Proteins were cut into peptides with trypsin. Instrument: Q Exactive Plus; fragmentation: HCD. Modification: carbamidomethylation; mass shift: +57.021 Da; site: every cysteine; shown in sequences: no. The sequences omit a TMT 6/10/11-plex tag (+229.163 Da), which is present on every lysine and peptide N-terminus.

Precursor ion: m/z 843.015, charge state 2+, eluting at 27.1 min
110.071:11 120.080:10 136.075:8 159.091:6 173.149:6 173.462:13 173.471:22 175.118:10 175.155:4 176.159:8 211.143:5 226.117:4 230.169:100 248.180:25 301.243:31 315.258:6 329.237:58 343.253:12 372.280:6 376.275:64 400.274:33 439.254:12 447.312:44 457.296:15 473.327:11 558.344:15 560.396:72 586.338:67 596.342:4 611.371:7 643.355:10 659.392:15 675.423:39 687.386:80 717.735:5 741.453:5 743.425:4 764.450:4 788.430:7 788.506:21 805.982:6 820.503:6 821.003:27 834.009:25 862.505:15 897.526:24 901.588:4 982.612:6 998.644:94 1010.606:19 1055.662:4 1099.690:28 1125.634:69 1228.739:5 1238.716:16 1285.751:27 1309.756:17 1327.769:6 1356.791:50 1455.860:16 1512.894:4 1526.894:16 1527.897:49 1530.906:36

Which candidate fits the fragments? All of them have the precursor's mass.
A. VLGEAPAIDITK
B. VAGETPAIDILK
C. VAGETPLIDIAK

C (VAGETPLIDIAK).

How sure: 0.99
Peaks accounted for:
int PL: 211.143
intact tag: 230.169
a1: 301.243
b1: 329.237
a2: 372.280
y1: 376.275
b2: 400.274
int PLID: 439.254
y2: 447.312
b3: 457.296
a4: 558.344
y3: 560.396
b4: 586.338
a5: 659.392
y4: 675.423
b5: 687.386
y5: 788.506
p-H2O^2: 834.009
b7: 897.526
y6: 901.588
a8: 982.612
y7: 998.644
b8: 1010.606
y8: 1099.690
b9: 1125.634
y9: 1228.739
b10: 1238.716
y10: 1285.751
b11: 1309.756
y11: 1356.791